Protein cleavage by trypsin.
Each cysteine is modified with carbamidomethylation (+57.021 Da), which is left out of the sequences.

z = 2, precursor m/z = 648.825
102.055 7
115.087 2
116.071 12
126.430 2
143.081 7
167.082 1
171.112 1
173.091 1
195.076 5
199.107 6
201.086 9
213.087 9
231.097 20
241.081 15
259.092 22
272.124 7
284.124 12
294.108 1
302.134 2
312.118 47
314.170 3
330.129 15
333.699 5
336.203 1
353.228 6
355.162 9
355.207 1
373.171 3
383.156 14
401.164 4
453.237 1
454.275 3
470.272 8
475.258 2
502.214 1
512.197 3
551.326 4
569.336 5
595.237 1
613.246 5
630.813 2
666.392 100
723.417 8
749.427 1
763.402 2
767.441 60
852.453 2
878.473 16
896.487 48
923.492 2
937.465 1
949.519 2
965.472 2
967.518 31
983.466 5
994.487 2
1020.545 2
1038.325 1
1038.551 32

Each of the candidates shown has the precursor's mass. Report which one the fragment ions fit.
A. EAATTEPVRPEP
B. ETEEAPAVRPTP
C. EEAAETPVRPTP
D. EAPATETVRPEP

C = EEAAETPVRPTP. The b and y ions that match come to 4 for A, 6 for B, 14 for C and 2 for D.

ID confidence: 99%
Identified fragments: 102.055 a1 | 115.087 internal AA-CO | 116.071 y1 | 143.081 internal AA | 173.091 internal EA-CO | 199.107 y2-H2O | 201.086 internal EA | 231.097 a2 | 241.081 b2-H2O | 259.092 b2 | 272.124 internal EAA | 302.134 a3 | 312.118 b3-H2O | 314.170 y3 | 330.129 b3 | 333.699 y6^2+ | 353.228 internal PVR | 355.207 internal RPT | 373.171 a4 | 383.156 b4-H2O | 401.164 b4 | 454.275 internal TPVR | 470.272 y4 | 475.258 y9-H2O^2+ | 512.197 b5-H2O | 551.326 y5-H2O | 569.336 y5 | 613.246 b6-H2O | 666.392 y6 | 749.427 y7-H2O | 767.441 y7 | 878.473 y8-H2O | 896.487 y8 | 949.519 y9-H2O | 965.472 b9-H2O | 967.518 y9 | 983.466 b9 | 1020.545 y10-H2O | 1038.551 y10